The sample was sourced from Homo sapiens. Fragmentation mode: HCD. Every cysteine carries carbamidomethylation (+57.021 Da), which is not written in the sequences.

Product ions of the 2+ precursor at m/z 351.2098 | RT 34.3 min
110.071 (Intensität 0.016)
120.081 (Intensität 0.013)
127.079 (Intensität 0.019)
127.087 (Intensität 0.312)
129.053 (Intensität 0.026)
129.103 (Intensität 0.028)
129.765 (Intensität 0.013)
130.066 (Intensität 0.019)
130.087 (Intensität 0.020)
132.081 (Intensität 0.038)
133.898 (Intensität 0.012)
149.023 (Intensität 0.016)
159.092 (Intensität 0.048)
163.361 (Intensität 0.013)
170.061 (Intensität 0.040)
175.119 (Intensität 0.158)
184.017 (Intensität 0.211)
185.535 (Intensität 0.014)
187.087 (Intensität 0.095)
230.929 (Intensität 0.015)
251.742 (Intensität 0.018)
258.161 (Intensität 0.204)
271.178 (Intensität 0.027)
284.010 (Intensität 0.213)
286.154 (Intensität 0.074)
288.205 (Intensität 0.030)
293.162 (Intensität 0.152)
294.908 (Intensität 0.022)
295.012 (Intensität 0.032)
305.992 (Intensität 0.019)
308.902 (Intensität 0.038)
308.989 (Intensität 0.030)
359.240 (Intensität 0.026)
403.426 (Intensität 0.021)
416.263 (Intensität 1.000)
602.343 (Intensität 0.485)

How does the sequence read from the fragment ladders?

The precursor at m/z 351.2098 with charge 2+ has a neutral mass of 700.405 Da.

y series (read from the C-terminus; start 19.018, water plus a proton):
y1 175.119: +156.101 = R
y2 288.205: +113.086 = L/I
y3 359.240: +71.035 = A
y4 416.263: +57.023 = G
y5 602.343: +186.080 = W
Gap between the last y ion and the whole peptide (MH+): 99.07 = V

The matching sequence is VWGALR, which has a calculated mass of 700.402 Da. The steps do not tell L from I, so the letters chosen there are not shown by the ladders.

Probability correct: 99%
Fragment annotation:
y4	416.26
y5	602.34
a2	258.16
y1	175.12
y5-NH3 2+	293.16
b2	286.15
imm W	159.09
y2	288.21
y2-NH3	271.18
y3	359.24